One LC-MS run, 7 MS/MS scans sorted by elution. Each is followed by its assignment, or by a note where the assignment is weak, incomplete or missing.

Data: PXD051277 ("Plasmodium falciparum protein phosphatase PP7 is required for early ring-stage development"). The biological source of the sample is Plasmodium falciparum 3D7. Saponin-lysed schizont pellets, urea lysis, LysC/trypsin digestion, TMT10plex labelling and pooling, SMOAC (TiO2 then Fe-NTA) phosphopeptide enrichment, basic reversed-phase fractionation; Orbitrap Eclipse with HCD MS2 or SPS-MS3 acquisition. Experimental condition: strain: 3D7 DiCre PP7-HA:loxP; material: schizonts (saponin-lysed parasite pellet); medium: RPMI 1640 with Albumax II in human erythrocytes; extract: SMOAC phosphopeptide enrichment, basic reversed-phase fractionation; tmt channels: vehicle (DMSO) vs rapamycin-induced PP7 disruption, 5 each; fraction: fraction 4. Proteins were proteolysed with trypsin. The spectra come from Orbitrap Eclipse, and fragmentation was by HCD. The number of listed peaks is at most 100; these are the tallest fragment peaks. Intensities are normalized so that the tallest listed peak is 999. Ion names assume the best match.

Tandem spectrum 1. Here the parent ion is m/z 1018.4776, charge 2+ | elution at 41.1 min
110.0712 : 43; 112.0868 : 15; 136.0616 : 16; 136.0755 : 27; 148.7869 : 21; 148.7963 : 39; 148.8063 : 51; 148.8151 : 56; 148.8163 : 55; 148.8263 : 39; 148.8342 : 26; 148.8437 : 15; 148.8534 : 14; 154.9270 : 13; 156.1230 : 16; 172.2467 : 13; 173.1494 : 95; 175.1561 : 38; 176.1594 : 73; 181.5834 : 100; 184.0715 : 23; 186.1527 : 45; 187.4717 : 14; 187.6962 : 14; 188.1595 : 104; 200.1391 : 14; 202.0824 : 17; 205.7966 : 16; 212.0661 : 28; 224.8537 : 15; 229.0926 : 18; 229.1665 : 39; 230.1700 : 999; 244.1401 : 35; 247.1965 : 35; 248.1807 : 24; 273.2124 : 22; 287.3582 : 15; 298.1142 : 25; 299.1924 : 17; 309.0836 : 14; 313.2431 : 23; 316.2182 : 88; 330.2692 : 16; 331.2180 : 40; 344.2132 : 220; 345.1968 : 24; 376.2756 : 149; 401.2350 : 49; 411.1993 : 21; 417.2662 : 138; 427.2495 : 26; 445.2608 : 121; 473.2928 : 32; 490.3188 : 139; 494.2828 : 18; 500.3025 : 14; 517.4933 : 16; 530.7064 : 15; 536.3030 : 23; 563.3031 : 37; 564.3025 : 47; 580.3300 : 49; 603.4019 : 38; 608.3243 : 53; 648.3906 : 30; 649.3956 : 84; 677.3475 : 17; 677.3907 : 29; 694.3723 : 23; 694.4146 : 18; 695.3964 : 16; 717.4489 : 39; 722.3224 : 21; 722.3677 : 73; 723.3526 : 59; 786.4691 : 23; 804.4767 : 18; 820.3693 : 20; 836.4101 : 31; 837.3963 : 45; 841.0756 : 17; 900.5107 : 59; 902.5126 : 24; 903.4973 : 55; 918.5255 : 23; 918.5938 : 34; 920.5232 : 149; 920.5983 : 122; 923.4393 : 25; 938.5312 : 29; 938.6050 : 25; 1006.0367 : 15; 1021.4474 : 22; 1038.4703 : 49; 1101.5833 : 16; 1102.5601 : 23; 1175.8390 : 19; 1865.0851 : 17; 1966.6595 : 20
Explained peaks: 376.2756 (y1), 490.3188 (y2), 603.4019 (y3), 717.4489 (y4), 804.4767 (y5), 918.5255 (y6), 344.2132 (b1), 445.2608 (b2), 608.3243 (b3), 722.3677 (b4), 837.3963 (b5), 473.2928 (y2-NH3), 786.4691 (y5-H2O), 900.5107 (y6-H2O), 1101.5833 (y8-H3PO4), 427.2495 (b2-H2O), 820.3693 (b5-NH3), 316.2182 (a1), 417.2662 (a2), 580.3300 (a3), 694.3723 (a4), 136.0755 (immonium Y), 230.1700 (tag ion)
Leading candidate: [TMT6plex]-NTYNN[Deamidated]S[Phospho]NNSNINK[TMT6plex] (70%); [TMT6plex]-NTYN[Deamidated]NS[Phospho]NNSNINK[TMT6plex] (20%)

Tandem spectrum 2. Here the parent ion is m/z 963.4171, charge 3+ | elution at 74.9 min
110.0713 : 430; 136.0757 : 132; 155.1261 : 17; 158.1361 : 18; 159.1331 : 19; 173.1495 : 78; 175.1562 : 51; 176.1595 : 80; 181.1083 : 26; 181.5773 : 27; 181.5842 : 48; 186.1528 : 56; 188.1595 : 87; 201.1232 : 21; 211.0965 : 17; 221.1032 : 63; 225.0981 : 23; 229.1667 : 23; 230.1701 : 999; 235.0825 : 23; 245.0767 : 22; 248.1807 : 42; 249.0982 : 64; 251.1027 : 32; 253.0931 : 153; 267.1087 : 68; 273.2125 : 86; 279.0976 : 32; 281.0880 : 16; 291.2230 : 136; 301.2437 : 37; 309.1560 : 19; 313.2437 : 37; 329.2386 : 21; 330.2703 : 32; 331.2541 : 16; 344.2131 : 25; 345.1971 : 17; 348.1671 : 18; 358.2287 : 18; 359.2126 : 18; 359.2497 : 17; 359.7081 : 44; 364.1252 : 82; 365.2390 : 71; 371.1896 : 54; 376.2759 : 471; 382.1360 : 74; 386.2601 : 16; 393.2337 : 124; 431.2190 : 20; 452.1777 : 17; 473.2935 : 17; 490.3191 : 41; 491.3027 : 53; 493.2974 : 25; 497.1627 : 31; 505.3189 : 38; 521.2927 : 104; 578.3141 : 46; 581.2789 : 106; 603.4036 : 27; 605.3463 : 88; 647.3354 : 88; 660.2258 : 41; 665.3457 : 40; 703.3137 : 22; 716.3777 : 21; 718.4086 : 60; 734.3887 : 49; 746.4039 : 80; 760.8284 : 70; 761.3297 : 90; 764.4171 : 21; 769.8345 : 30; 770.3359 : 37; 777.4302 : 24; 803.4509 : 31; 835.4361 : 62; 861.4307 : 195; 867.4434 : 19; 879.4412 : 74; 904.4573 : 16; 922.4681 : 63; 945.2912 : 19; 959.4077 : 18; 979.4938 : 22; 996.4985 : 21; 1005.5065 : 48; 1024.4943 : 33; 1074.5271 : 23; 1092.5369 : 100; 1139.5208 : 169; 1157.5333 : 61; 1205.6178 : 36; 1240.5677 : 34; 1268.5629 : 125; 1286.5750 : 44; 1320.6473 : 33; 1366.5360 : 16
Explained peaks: 376.2759 (y1), 491.3027 (y2), 605.3463 (y3), 734.3887 (y4), 835.4361 (y5), 922.4681 (y6), 393.2337 (b1), 521.2927 (b2), 578.3141 (b3), 959.4077 (b6), 1366.5360 (b9), 359.2497 (y1-NH3), 473.2935 (y2-H2O), 716.3777 (y4-H2O), 904.4573 (y6-H2O), 1005.5065 (y7-CH4SO), 1092.5369 (y8-CH4SO), 1205.6178 (y9-CH4SO), 1320.6473 (y10-CH4SO), 647.3354 (b4-H3PO4), 746.4039 (b5-H3PO4), 861.4307 (b6-H3PO4), 1024.4943 (b7-H3PO4), 1139.5208 (b8-H3PO4), 1268.5629 (b9-H3PO4), 703.3137 (b10-H3PO4^2+), 760.8284 (b11-H3PO4^2+), 365.2390 (a1), 493.2974 (a2), 364.1252 (internal-DEH-H2O), 382.1360 (internal-DEH), 497.1627 (internal-DEHD), 110.0713 (immonium H), 136.0757 (immonium Y), 230.1701 (tag ion), 761.3297 (b11-H3PO4^2+ iso1)
Leading candidate: [TMT6plex]-YQGS[Phospho]VDYDEHDISM[Oxidation]STENDK[TMT6plex] with an M+1 precursor (95%)

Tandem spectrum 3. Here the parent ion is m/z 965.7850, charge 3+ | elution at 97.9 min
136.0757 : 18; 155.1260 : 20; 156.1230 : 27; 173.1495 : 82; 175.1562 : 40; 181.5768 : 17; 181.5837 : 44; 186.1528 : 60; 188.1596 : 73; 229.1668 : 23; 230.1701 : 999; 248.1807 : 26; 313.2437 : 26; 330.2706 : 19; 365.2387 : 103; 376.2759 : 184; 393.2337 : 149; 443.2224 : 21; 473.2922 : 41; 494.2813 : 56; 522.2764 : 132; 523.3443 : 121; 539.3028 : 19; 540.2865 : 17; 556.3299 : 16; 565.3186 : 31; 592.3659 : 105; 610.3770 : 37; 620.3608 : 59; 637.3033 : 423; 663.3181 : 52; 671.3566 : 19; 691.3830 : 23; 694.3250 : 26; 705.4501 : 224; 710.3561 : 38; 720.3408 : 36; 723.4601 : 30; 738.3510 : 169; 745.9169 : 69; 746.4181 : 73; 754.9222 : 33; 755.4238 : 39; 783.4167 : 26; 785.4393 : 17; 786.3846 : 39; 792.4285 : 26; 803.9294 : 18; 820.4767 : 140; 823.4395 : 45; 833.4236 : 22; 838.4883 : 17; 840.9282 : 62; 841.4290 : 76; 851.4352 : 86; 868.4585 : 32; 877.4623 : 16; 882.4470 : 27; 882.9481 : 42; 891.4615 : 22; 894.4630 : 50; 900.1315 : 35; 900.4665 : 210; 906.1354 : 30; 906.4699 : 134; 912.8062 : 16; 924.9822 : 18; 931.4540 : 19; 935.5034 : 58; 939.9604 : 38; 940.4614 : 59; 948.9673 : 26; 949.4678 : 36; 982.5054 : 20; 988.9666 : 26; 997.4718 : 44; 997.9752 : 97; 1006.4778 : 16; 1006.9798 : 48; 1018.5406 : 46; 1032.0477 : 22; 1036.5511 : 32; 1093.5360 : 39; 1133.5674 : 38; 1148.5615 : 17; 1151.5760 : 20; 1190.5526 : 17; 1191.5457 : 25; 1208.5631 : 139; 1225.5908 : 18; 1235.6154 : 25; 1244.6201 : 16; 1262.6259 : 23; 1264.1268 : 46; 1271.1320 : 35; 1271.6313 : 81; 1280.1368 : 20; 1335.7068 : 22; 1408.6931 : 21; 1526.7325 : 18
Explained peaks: 376.2759 (y1), 523.3443 (y2), 393.2337 (b1), 522.2764 (b2), 637.3033 (b3), 738.3510 (b4), 851.4352 (b5), 1093.5360 (b7), 1208.5631 (b8), 783.4167 (b9^2+), 840.9282 (b10^2+), 592.3659 (y3-H3PO4), 705.4501 (y4-H3PO4), 820.4767 (y5-H3PO4), 935.5034 (y6-H3PO4), 720.3408 (b4-H2O), 833.4236 (b5-H2O), 1190.5526 (b8-H2O), 1191.5457 (b8-NH3), 882.4470 (b11-H3PO4^2+), 939.9604 (b12-H3PO4^2+), 997.4718 (b13-H3PO4^2+), 365.2387 (a1), 494.2813 (a2), 710.3561 (a4), 823.4395 (a5), 473.2922 (internal-DK[TMT6plex]), 136.0757 (immonium Y), 230.1701 (tag ion), 841.4290 (b10^2+ iso1), 882.9481 (b11-H3PO4^2+ iso1), 940.4614 (b12-H3PO4^2+ iso1), 997.9752 (b13-H3PO4^2+ iso1)
Leading candidate: [TMT6plex]-YEDTINQDK[TMT6plex]DT[Phospho]DDIS[Phospho]FK[TMT6plex] with an M+1 precursor (99%)

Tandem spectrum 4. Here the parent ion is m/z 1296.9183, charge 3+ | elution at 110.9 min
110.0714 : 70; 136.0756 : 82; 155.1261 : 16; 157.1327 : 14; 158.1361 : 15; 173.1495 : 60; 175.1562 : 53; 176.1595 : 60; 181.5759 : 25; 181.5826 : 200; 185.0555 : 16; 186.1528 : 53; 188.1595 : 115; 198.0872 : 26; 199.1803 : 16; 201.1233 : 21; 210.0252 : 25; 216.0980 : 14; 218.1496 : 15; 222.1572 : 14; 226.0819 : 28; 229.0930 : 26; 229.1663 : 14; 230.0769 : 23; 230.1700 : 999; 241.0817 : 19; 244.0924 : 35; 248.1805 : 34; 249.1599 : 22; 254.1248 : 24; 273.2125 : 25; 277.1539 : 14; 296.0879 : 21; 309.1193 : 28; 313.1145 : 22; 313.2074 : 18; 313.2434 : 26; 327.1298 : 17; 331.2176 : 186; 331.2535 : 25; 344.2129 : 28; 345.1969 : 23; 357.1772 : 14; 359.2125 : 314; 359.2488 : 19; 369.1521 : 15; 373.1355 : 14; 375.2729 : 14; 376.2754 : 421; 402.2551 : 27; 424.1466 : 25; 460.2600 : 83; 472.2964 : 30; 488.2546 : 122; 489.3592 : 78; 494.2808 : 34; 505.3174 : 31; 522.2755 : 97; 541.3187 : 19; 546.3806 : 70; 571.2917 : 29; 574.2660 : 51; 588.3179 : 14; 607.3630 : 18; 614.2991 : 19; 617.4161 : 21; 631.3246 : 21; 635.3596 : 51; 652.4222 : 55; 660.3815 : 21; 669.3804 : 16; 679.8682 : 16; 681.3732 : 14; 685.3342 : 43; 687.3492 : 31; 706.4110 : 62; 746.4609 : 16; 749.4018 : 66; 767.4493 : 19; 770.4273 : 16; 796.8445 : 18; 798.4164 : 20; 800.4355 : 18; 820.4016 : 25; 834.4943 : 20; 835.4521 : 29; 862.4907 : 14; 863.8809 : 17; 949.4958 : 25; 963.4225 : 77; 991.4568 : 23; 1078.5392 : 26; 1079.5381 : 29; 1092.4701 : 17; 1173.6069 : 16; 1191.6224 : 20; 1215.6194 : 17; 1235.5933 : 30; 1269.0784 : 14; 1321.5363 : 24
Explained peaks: 376.2754 (y1), 489.3592 (y2), 546.3806 (y3), 706.4110 (y4), 835.4521 (y5), 949.4958 (y6), 1078.5392 (y7), 1191.6224 (y8), 359.2125 (b1), 488.2546 (b2), 359.2488 (y1-NH3), 345.1969 (y4-NH3^2+), 1173.6069 (y8-H2O), 571.2917 (b3-CH4SO), 685.3342 (b4-CH4SO), 331.2176 (a1), 460.2600 (a2), 357.1772 (internal-QDI), 373.1355 (internal-ENE), 136.0756 (immonium Y), 230.1700 (tag ion), 1079.5381 (y7 iso1)
Leading candidate: [TMT6plex]-EEM[Oxidation]NY[Phospho]DENDNRYILLESQDIENEC[Carbamidomethyl]GLK[TMT6plex] with an M+1 precursor (55%); [TMT6plex]-EEM[Oxidation]NYDENDNRY[Phospho]ILLESQDIENEC[Carbamidomethyl]GLK[TMT6plex] with an M+1 precursor (15%); [TMT6plex]-EEM[Oxidation]NYDENDNRYILLES[Phospho]QDIENEC[Carbamidomethyl]GLK[TMT6plex] with an M+1 precursor (10%)
The peaks do not settle the modification site.

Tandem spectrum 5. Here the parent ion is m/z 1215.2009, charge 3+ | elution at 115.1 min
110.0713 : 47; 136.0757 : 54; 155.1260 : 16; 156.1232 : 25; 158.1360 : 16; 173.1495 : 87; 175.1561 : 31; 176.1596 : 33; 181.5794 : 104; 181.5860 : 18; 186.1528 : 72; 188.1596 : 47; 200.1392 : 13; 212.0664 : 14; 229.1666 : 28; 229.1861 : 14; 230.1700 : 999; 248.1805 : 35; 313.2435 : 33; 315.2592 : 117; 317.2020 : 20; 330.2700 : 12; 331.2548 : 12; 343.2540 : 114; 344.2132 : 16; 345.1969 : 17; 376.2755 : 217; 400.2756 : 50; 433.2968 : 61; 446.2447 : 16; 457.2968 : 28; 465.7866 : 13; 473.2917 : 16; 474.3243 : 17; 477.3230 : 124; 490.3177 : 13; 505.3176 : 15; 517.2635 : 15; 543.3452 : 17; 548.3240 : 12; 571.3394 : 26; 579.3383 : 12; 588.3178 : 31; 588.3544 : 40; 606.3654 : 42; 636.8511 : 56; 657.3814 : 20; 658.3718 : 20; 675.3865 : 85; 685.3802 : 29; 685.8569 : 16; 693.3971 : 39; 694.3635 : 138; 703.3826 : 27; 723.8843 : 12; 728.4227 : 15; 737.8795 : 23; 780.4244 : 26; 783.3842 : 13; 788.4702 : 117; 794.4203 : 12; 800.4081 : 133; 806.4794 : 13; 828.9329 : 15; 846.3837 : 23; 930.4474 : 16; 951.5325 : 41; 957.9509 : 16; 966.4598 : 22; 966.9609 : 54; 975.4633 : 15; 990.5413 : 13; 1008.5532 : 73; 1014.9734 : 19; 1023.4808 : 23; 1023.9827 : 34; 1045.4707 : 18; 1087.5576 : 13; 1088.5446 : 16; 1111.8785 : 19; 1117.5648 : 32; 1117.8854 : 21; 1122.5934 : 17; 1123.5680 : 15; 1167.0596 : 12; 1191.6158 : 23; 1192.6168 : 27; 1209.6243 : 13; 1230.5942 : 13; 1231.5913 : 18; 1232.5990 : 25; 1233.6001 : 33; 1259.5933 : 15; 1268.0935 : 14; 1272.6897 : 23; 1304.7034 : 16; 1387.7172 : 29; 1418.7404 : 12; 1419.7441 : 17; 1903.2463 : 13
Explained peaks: 376.2755 (y1), 477.3230 (y2), 606.3654 (y3), 343.2540 (b1), 400.2756 (b2), 457.2968 (b3), 571.3394 (b4), 685.3802 (b5), 800.4081 (b6), 579.3383 (b7^2+), 1272.6897 (b8), 636.8511 (b8^2+), 1387.7172 (b9), 694.3635 (b9^2+), 737.8795 (b10^2+), 794.4203 (b11^2+), 588.3544 (y3-H2O), 675.3865 (y4-H3PO4), 788.4702 (y5-H3PO4), 951.5325 (y6-H3PO4), 1008.5532 (y7-H3PO4), 1122.5934 (y8-H3PO4), 783.3842 (b6-NH3), 685.8569 (b9-NH3^2+), 828.9329 (b12-H3PO4^2+), 966.4598 (b14-H3PO4^2+), 1023.4808 (b15-H3PO4^2+), 315.2592 (a1), 543.3452 (a4), 588.3178 (internal-DK[TMT6plex]D), 136.0757 (immonium Y), 230.1700 (tag ion), 1023.9827 (b15-H3PO4^2+ iso1)
Leading candidate: [TMT6plex]-IGGNNDK[TMT6plex]DDSLS[Phospho]C[Carbamidomethyl]DNIS[Phospho]NGYLS[Phospho]ETK[TMT6plex] (95%)

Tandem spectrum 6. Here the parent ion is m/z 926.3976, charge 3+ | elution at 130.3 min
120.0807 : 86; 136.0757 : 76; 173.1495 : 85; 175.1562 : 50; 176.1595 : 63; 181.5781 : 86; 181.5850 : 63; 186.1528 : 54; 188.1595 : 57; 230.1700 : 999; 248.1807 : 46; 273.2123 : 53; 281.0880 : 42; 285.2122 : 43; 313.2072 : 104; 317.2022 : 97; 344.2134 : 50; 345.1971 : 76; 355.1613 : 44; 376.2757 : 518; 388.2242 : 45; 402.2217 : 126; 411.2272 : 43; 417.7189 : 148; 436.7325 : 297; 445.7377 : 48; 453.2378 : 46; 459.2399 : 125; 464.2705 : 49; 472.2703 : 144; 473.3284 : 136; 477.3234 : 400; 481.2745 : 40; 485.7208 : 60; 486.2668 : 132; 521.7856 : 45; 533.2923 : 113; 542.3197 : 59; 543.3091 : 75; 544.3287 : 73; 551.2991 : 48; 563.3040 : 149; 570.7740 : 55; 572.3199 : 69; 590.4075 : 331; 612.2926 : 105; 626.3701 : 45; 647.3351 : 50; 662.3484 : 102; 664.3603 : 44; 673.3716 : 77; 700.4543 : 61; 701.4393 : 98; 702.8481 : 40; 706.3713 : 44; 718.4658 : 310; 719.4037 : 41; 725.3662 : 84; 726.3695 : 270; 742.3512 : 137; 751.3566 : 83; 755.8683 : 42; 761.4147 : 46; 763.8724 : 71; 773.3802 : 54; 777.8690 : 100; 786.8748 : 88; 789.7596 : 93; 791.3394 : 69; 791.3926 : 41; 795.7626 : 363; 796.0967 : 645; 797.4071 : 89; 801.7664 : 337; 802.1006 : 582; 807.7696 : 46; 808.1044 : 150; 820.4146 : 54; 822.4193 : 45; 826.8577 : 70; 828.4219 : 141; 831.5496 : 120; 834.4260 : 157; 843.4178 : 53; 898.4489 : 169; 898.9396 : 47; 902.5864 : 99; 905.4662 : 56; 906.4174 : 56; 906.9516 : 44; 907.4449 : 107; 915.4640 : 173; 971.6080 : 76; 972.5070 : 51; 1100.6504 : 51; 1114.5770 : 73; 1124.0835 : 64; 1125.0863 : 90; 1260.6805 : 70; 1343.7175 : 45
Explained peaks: 376.2757 (y1), 477.3234 (y2), 590.4075 (y3), 718.4658 (y4), 831.5496 (y5), 902.5864 (y6), 317.2022 (b1), 464.2705 (b2), 700.4543 (y4-H2O), 701.4393 (y4-NH3), 971.6080 (y7-H3PO4), 1100.6504 (y8-H3PO4), 1260.6805 (y9-H3PO4), 533.2923 (b3-H3PO4), 647.3351 (b4-H3PO4), 402.2217 (b5-H3PO4^2+), 485.7208 (b6-H3PO4^2+), 570.7740 (b8-H3PO4^2+), 120.0807 (immonium F), 230.1700 (tag ion)
Leading candidate: [TMT6plex]-SFS[Phospho]NRS[Phospho]VAT[Phospho]C[Carbamidomethyl]ES[Phospho]AIQLTK[TMT6plex] (75%)

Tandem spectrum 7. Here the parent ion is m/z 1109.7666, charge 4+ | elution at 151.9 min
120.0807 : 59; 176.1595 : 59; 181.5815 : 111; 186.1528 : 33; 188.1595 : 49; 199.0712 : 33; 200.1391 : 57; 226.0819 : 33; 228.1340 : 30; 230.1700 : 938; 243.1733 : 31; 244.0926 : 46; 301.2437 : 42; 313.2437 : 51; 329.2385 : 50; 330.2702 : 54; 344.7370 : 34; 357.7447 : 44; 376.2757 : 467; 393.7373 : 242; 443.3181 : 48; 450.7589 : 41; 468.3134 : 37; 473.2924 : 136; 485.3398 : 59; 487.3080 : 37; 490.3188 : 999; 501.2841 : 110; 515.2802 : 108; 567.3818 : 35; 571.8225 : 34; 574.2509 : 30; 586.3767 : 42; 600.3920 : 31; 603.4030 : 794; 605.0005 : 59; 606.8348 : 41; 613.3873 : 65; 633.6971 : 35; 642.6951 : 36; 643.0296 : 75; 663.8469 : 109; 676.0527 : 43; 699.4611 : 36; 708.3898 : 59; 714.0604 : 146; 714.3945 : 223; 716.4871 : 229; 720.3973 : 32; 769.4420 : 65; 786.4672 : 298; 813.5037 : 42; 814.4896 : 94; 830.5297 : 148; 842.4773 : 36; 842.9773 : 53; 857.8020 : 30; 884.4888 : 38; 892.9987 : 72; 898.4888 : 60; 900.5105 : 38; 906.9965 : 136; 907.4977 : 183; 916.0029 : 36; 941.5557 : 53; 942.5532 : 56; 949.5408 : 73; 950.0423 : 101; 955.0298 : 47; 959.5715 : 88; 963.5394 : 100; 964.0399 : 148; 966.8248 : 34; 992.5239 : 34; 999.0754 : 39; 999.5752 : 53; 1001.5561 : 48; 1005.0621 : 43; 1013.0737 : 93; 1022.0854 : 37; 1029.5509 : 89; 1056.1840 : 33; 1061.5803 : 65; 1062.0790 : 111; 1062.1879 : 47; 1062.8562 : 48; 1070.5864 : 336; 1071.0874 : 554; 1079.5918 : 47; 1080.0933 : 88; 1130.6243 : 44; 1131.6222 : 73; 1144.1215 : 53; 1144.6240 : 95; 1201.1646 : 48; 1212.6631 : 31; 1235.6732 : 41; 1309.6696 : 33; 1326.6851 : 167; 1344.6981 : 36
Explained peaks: 376.2757 (y1), 490.3188 (y2), 603.4030 (y3), 716.4871 (y4), 830.5297 (y5), 959.5715 (y6), 1131.6222 (y8), 329.2385 (b1), 485.3398 (b2), 243.1733 (b2^2+), 786.4672 (b5), 393.7373 (b5^2+), 900.5105 (b6), 450.7589 (b6^2+), 1029.5509 (b7), 515.2802 (b7^2+), 571.8225 (b8^2+), 473.2924 (y2-NH3), 586.3767 (y3-NH3), 699.4611 (y4-NH3), 813.5037 (y5-NH3), 941.5557 (y6-H2O), 942.5532 (y6-NH3), 468.3134 (b2-NH3), 567.3818 (b3-NH3), 769.4420 (b5-NH3), 1326.6851 (b10-H3PO4), 663.8469 (b10-H3PO4^2+), 842.4773 (b11-H3PO4^2+), 906.9965 (b12-H3PO4^2+), 963.5394 (b13-H3PO4^2+), 1013.0737 (b14-H3PO4^2+), 1070.5864 (b15-H3PO4^2+), 1144.1215 (b16-H3PO4^2+), 301.2437 (a1), 1001.5561 (a7), 200.1391 (internal-NL-CO), 226.0819 (internal-NE-H2O), 228.1340 (internal-NL), 244.0926 (internal-NE), 487.3080 (internal-K[TMT6plex]E), 600.3920 (internal-K[TMT6plex]EL), 120.0807 (immonium F), 230.1700 (tag ion), 842.9773 (b11-H3PO4^2+ iso1), 907.4977 (b12-H3PO4^2+ iso1), 964.0399 (b13-H3PO4^2+ iso1), 1071.0874 (b15-H3PO4^2+ iso1), 1144.6240 (b16-H3PO4^2+ iso1)
Leading candidate: [TMT6plex]-VRVSDNELS[Phospho]DK[TMT6plex]ELVDFLS[Phospho]EDS[Phospho]DNGDENLLNK[TMT6plex] (98%)